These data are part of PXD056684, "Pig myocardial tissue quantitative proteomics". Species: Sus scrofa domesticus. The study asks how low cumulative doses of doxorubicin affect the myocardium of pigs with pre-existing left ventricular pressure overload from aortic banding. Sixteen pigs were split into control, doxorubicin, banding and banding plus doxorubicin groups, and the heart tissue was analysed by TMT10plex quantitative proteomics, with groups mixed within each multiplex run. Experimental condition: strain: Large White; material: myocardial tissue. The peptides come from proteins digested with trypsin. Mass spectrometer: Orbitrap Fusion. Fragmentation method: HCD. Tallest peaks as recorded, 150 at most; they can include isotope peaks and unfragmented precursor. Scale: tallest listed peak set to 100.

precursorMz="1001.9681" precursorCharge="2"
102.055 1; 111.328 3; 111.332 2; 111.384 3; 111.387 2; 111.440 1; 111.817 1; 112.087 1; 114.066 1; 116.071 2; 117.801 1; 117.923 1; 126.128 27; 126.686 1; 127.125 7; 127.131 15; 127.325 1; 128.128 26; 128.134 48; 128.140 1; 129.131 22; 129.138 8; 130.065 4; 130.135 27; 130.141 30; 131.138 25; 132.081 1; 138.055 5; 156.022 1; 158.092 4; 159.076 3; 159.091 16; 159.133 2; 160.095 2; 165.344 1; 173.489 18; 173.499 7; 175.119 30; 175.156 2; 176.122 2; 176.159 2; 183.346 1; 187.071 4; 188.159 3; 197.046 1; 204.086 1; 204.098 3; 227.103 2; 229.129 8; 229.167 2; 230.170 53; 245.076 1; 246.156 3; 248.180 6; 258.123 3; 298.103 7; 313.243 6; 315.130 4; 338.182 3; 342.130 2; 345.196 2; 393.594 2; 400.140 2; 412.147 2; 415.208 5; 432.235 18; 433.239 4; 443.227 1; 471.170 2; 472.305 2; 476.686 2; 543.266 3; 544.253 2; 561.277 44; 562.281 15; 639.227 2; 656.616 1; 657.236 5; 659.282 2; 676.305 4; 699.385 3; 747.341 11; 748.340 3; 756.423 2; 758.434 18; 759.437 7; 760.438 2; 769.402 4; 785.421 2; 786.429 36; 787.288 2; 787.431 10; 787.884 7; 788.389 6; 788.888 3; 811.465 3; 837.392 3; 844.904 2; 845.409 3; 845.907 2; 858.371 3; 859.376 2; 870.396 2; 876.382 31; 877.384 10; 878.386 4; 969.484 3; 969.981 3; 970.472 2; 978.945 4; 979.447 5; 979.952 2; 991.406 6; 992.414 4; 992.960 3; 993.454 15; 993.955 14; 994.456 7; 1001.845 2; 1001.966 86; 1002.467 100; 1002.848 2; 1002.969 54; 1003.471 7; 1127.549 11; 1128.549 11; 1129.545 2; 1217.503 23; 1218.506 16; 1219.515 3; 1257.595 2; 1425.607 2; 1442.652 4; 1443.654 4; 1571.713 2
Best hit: [+229.1629]-NQNK[+72.0211]PEDEADEWAR, fair
Measured neutral mass: 2001.922 Da
Fragment annotation:
parent++ iso1 1002.47
parent++ 1001.97
parent++ iso2 1002.97
tag ion 230.17
reporter 128.13
y4 561.28
b4 786.43
y7 876.38
y1 175.12
reporter 130.14
reporter 126.13
reporter 130.14
reporter 128.13
reporter 131.14
y10 1217.50
reporter 129.13
y3 432.24
a4 758.43
imm W 159.09
y10 iso1 1218.51
reporter 127.13
y4 iso1 562.28
parent-NH3++ 993.45
parent-NH3++ iso1 993.96
b7 1127.55
b7 iso1 1128.55
y6 747.34
b4 iso1 787.43
y7 iso1 877.38
reporter 129.14
y2-NH3 229.13
parent++ iso3 1003.47
reporter 127.13
a4 iso1 759.44
parent-NH3++ iso2 994.46
y8 991.41
y3-NH3 415.21
int(PEDEAD) 657.24
b10 iso1 1443.65
b4-NH3 769.40
b10 1442.65
y1-NH3 158.09
y3 iso1 433.24
y7 iso2 878.39
int(AD) 187.07
y5 676.31
y8 iso1 992.41
y2 246.16
y6 iso1 748.34
y10 iso2 1219.52
parent-H2O++ 992.96
int(WA) 258.12
int(AD-CO) 159.08
y7-H2O 858.37
y4-H2O 543.27
b7 iso2 1129.55
int(PEDE) 471.17
y5-NH3 659.28
b11 1571.71
y4-NH3 544.25
y7-H2O iso1 859.38
a4 iso2 760.44
y1 iso1 176.12
imm W iso1 160.10
int(PED) 342.13
int(PE) 227.10
int(QNK[+72.0211]) 443.23
int(ED) 245.08
reporter 128.14
imm R-NH3 112.09
imm E 102.06